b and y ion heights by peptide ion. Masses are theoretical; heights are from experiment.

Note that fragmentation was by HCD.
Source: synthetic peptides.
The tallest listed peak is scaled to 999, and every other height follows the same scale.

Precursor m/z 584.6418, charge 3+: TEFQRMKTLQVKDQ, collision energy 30
147.076,528 "y1";
231.098,910 "b2";
262.103,357 "y2";
309.166,25 "y5^2+";
331.666,40 "b5^2+";
365.708,66 "y6^2+";
378.166,66 "b3";
390.198,398 "y3";
416.232,65 "y7^2+";
461.234,113 "b7^2+";
480.280,46 "y8^2+";
489.267,422 "y4";
506.225,16 "b4";
511.758,342 "b8^2+";
545.800,30 "y9^2+";
568.300,138 "b9^2+";
617.325,360 "y5";
623.850,114 "y10^2+";
632.329,98 "b10^2+";
662.326,87 "b5";
681.864,114 "b11^2+";
687.880,186 "y11^2+";
730.409,250 "y6";
745.911,133 "b12^2+";
761.414,999 "y12^2+";
793.366,103 "b6";
803.424,236 "b13^2+";
825.935,144 "y13^2+";
831.457,211 "y7";
921.461,210 "b7";
959.552,26 "y8";
1022.509,52 "b8";
1135.593,33 "b9";
1263.651,29 "b10";
1362.720,14 "b11"

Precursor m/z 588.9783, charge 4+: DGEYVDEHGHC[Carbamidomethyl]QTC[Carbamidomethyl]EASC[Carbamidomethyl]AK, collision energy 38
147.113,681 "y1";
173.056,668 "b2";
218.150,443 "y2";
302.098,396 "b3";
378.181,639 "y3";
465.213,801 "y4";
536.250,999 "y5";
564.230,58 "b5";
630.251,74 "y16^3+";
665.292,600 "y6";
676.263,176 "y11^2+";
704.774,190 "y12^2+";
736.267,51 "b19^3+";
773.303,203 "y13^2+";
825.323,449 "y7";
895.338,225 "y15^2+";
926.371,376 "y8";
944.872,53 "y16^2+";
945.358,88 "b8";
1214.460,96 "y10";
1408.540,54 "y12"

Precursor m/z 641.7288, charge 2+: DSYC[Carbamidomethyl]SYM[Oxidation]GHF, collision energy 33
166.086,136 "y1";
203.066,343 "b2";
303.145,550 "y2";
335.636,11 "y5^2+";
360.167,614 "y3";
366.130,128 "b3";
459.168,204 "y7^2+";
507.202,385 "y4";
526.160,17 "b4";
540.699,88 "y8^2+";
670.265,400 "y5";
757.297,999 "y6";
917.328,653 "y7";
1080.391,88 "y8"

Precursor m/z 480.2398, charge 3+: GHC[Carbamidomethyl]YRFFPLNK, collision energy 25
147.113,148 "y1";
178.063,123 "b3^2+";
195.088,445 "b2";
236.150,16 "y4^2+";
261.156,111 "y2";
337.645,42 "b5^2+";
355.118,52 "b3";
374.240,11 "y3";
411.179,38 "b6^2+";
461.269,20 "y7^2+";
471.293,127 "y4";
484.713,424 "b7^2+";
518.182,6 "b4";
533.240,320 "b8^2+";
542.801,143 "y8^2+";
589.782,285 "b9^2+";
618.361,15 "y5";
622.816,999 "y9^2+";
646.803,153 "b10^2+";
674.283,9 "b5";
691.345,13 "y10^2+";
765.429,13 "y6";
821.351,15 "b6";
968.420,113 "b7";
1178.556,15 "b9"

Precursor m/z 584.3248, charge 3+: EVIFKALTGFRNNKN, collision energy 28
133.061,456 "y1";
229.118,589 "b2";
261.156,72 "y2";
342.202,170 "b3";
375.199,11 "y3";
396.709,12 "y6^2+";
425.220,44 "y7^2+";
475.744,81 "y8^2+";
489.271,36 "b4";
532.286,119 "y9^2+";
567.804,426 "y10^2+";
617.366,17 "b5";
631.852,563 "y11^2+";
631.866,563 "b11^2+";
645.343,27 "y5";
688.403,74 "b6";
688.888,39 "b12^2+";
705.386,900 "y12^2+";
745.909,66 "b13^2+";
761.928,999 "y13^2+";
809.957,364 "b14^2+";
811.462,40 "y14^2+";
849.433,61 "y7";
950.480,70 "y8";
1063.564,29 "y9";
1134.601,33 "y10"